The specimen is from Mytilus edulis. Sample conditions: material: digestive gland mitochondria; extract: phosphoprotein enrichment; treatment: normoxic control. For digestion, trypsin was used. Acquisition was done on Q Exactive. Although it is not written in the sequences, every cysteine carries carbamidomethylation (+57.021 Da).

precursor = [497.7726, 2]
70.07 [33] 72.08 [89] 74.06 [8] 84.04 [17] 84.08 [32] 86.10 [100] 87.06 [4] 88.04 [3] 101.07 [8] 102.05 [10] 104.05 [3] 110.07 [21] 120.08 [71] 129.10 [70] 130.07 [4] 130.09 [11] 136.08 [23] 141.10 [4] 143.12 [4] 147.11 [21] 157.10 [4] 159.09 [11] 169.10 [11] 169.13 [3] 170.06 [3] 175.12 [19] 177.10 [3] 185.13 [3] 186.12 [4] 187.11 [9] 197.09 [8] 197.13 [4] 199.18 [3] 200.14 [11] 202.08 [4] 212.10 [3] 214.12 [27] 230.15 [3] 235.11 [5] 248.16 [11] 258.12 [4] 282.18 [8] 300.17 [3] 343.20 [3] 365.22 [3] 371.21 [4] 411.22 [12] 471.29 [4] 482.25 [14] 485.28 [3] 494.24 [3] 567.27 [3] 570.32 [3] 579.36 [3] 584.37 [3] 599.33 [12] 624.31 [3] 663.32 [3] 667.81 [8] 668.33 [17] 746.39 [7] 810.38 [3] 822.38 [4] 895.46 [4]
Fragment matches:
ion	m/z
y_1 +K	147.11
y_2 +T	248.16
y_3 +Y	411.22
y_4 +A	482.25
y_5 +W	668.33
y_7 +NI	895.46
b_2 +VN	214.12
y_1-H2O	129.10
y_1-NH3	130.09
y_2-H2O	230.15
b_2-NH3	197.09
a_2	186.12
AY internal	235.11
WA internal	258.12
IW internal	300.17
IWA internal	371.21
V immonium	72.08
T immonium	74.06
K-NH3 immonium	84.08
L/I immonium	86.10
N immonium	87.06
Y immonium	136.08
W immonium	159.09
Peptide: VNIWAYTK
Est. probability: 99%
Alternatives: nothing close
Matched intensity: 59%; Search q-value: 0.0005; From protein: PTPRQ (MEDL_9005, A0A8S3QAC5); Location: 474-481; Species: Mytilus edulis; Measured neutral mass: 993.531 Da